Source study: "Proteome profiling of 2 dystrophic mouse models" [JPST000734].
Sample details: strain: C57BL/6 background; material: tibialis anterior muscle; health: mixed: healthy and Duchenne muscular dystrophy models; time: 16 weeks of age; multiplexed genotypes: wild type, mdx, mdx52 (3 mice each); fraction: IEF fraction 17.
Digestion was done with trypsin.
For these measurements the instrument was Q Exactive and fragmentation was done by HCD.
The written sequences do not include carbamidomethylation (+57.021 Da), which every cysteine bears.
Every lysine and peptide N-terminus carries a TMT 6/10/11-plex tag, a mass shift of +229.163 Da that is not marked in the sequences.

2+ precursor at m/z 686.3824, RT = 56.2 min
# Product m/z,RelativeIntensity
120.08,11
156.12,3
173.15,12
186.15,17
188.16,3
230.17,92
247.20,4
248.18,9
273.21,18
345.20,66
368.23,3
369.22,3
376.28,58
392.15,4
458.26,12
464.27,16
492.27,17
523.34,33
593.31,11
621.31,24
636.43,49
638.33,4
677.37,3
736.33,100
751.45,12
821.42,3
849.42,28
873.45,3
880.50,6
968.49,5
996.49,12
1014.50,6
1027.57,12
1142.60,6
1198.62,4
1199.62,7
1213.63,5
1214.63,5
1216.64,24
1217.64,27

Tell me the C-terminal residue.
Residue: lysine (K).

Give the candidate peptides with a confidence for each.
DFEDLFK
Reliability: confident

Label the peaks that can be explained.
736.33 b4
230.17 whole tag
345.20 b1
376.28 y1
636.43 y3
523.34 y2
849.42 b5
621.31 b3
492.27 b2
464.27 a2
1027.57 y6
996.49 b6
751.45 y4
120.08 imm. F
593.31 a3
880.50 y5
968.49 a6
392.15 int FED
677.37 precursor-H2O++
821.42 a5

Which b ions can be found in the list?
b1, b2, b3, b4, b5 and b6.

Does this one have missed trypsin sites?
Zero missed sites.

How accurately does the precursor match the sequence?
By calculation the m/z is 686.3817, which means an error of +1.1 ppm.